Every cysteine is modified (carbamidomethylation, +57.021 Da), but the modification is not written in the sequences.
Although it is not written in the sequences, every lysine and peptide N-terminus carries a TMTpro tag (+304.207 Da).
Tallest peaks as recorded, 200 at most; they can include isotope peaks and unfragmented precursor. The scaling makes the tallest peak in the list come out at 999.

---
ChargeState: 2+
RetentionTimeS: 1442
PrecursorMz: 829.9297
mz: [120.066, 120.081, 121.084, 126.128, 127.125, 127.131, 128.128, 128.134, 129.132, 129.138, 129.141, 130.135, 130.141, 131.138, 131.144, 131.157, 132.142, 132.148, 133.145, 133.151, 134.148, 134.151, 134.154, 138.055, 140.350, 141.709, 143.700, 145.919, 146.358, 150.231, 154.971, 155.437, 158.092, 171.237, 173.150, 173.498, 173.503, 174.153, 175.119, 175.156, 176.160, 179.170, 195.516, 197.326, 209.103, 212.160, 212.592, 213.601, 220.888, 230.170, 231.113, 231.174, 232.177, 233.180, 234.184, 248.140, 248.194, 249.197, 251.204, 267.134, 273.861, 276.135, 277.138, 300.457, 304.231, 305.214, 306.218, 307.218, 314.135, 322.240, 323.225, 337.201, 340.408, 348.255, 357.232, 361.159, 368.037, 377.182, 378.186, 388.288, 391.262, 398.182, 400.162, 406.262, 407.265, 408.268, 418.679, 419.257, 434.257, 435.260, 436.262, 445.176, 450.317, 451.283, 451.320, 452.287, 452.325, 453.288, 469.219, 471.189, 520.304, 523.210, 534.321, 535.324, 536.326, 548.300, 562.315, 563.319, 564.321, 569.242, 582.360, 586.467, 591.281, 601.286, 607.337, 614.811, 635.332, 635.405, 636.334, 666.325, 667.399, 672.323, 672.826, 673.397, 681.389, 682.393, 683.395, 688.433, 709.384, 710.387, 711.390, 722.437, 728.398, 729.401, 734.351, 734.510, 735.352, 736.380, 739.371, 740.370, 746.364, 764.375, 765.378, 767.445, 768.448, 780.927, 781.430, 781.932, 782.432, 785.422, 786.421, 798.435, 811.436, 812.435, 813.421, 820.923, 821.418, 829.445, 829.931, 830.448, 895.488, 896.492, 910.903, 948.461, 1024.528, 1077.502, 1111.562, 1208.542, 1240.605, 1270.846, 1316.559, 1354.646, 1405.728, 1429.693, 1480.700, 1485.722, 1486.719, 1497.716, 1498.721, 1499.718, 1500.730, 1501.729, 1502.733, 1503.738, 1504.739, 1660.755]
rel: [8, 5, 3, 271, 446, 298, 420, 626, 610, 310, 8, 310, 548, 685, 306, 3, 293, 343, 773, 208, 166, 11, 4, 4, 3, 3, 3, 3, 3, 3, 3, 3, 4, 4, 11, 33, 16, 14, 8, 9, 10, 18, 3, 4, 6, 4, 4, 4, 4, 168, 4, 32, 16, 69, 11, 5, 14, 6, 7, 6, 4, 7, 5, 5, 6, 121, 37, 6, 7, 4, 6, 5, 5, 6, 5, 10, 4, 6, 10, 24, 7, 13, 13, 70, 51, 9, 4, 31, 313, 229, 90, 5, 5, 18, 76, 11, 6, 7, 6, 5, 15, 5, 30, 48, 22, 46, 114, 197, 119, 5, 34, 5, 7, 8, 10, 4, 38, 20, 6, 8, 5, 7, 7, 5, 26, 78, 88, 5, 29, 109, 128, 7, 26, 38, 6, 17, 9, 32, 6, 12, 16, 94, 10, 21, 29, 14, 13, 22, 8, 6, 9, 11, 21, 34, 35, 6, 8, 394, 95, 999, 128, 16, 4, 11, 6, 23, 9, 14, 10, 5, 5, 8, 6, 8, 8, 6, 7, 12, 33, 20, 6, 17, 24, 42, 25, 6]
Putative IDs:
1. NESEPSEMK (confidence 0.99)
Elemental formula: C57[13C]14H117N13[15N]4O25S | Error: -1.8 ppm | Bond coverage: 8 of 8 | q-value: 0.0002 | Neutral mass: 1657.845 Da
Peak labels:
126.128  reporter ion
127.125  reporter ion
127.131  reporter ion
128.128  reporter ion
128.134  reporter ion
129.132  reporter ion
129.138  reporter ion
129.141  reporter ion
130.135  reporter ion
130.141  reporter ion
131.138  reporter ion
131.144  reporter ion
132.142  reporter ion
132.148  reporter ion
133.145  reporter ion
133.151  reporter ion
134.148  reporter ion
134.151  reporter ion
134.154  reporter ion
305.214  tag ion
306.218  tag ion iso1
307.218  tag ion iso2
314.135  int SEP
391.262  a1
419.257  b1
445.176  int PSEM
451.320  y1
452.325  y1 iso1
520.304  a2
548.300  b2
582.360  y2
607.337  a3
635.332  b3
636.334  b3 iso1
736.380  a4
746.364  b4-H2O
764.375  b4
765.378  b4 iso1
798.435  y4
820.923  precursor-H2O++
821.418  precursor-NH3++
829.931  precursor++
895.488  y5
896.492  y5 iso1
948.461  b6
1024.528  y6
1077.502  b7
1111.562  y7
1208.542  b8
1240.605  y8

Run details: The sample material stems from Rattus norvegicus. Sample details: material: whole brain. Proteins were proteolysed with trypsin. Instrument: Orbitrap Fusion, HCD.